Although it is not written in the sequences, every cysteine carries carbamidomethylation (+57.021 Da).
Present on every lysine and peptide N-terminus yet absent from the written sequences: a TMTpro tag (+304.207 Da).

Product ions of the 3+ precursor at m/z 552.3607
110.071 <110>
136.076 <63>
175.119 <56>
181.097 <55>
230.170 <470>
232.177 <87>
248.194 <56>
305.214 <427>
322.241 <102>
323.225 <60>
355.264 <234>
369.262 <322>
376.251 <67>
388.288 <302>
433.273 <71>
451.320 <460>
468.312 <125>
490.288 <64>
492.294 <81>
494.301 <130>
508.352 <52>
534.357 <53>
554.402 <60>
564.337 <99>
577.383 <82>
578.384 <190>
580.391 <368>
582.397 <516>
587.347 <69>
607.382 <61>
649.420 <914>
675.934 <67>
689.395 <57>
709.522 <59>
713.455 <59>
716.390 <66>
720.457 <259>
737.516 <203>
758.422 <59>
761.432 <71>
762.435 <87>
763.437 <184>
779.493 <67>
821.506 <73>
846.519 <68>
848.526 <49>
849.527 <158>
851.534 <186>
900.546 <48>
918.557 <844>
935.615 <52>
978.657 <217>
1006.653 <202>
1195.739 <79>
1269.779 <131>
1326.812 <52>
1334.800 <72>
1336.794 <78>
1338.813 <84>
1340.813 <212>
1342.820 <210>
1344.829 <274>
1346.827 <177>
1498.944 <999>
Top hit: KPTAPTK
Certainty: 99%
PTMs: only the fixed ones; Molecular formula: C57[13C]21H134N12[15N]6O19; Precursor mass error: +0.2 ppm; Share of listed intensity explained: 38%; Bonds covered: 5 of 6; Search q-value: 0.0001; Species: Mus musculus
Matched peaks:
649.420 y3
918.557 y6
451.320 y1
305.214 whole tag
369.262 b1^2+
720.457 y4
978.657 a4
737.516 b1
1006.653 b4
468.312 b3^2+
821.506 y5
709.522 a1
534.357 y2-H2O
935.615 b3
900.546 y6-H2O

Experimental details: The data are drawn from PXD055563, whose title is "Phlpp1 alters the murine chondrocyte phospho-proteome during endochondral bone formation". The sample material stems from Mus musculus. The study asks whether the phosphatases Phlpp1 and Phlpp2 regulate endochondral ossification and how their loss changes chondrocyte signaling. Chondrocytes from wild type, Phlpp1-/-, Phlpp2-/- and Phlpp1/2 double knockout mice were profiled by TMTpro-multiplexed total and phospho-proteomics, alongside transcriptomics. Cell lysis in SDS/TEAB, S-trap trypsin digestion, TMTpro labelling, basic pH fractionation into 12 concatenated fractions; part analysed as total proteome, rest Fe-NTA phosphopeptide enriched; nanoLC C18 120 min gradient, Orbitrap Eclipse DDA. Experimental condition: material: chondrocytes; extract: total protein (unenriched); fraction: 07. Digestion protease: trypsin.